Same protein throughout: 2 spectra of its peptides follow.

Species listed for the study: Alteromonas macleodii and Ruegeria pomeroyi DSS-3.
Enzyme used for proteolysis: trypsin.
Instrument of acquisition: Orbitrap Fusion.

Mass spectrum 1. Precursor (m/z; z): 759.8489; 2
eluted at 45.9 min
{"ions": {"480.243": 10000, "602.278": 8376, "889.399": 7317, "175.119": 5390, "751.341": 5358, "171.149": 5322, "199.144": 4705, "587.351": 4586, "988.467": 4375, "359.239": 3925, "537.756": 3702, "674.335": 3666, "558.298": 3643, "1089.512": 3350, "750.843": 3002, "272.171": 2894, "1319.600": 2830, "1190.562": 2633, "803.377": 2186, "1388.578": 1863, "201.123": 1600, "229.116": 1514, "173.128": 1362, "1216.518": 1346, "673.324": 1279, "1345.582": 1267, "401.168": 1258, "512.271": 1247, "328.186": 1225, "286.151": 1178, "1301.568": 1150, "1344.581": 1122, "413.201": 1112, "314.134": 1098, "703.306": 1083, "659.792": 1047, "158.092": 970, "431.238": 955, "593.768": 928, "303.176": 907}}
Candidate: ISDEDREGWQQR
Conf.: very high
Peak annotations: [(158.092, "y1-NH3"), (173.128, "a2"), (175.119, "y1"), (201.123, "b2"), (286.151, "y2-NH3"), (303.176, "y2"), (431.238, "y3"), (480.243, "y7 2+"), (537.756, "y8 2+"), (593.768, "y9-NH3 2+"), (602.278, "y9 2+"), (659.792, "y10 2+"), (674.335, "y5"), (703.306, "y11 2+"), (750.843, "parent-H2O 2+"), (751.341, "parent-NH3 2+"), (803.377, "y6"), (1216.518, "b10"), (1344.581, "b11"), (1345.582, "b11 iso1"), (1388.578, "y11-NH3")]
Probable second peptide in the scan: VVETTVESDSAQPR/2 at m/z 759.37, with b2 199.144, y2 272.171, b3 328.186, y5 558.298, y6 673.324, y8 889.399, y9 988.467, y10 1089.512, y11 1190.562, y12 1319.600

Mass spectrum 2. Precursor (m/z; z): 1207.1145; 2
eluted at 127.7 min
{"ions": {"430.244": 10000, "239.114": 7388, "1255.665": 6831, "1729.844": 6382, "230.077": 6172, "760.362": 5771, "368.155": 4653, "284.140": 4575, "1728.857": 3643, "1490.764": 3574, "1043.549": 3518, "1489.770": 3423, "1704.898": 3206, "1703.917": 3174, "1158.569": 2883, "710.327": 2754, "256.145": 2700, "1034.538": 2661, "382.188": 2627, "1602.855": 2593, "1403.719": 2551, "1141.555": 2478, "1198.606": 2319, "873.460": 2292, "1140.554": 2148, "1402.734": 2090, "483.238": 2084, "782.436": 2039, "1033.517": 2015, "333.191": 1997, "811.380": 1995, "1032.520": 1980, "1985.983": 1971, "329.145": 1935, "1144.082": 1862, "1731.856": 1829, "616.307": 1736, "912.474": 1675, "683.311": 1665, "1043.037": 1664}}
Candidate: DNVPFHTLSFPATLIGSGEPWK
Conf.: very high
Peak annotations: [(230.077, "b2"), (239.114, "int. HT"), (256.145, "int. PW-CO"), (284.140, "int. PW"), (329.145, "b3"), (333.191, "y2"), (382.188, "int. PFH"), (430.244, "y3"), (483.238, "int. PFHT"), (616.307, "y5"), (710.327, "b6"), (760.362, "y7"), (811.380, "b7"), (912.474, "y17-NH3 2+"), (1034.538, "y19-NH3 2+"), (1043.037, "y19 2+"), (1140.554, "b10-H2O"), (1141.555, "b10-H2O iso1"), (1158.569, "b10"), (1198.606, "parent-NH3 2+"), (1255.665, "y12"), (1402.734, "y13"), (1489.770, "y14"), (1490.764, "y14 iso1"), (1602.855, "y15"), (1703.917, "y16")]

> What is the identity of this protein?
Methionine--tRNA ligase (metG, Q5LTL1, Ruegeria pomeroyi).

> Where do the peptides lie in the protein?
DNVPFHTLSFPATLIGSGEPWK (308-329), ISDEDREGWQQR (555-566).

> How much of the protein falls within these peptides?
The peptides cover 34 of the 572 residues, i.e. 6%.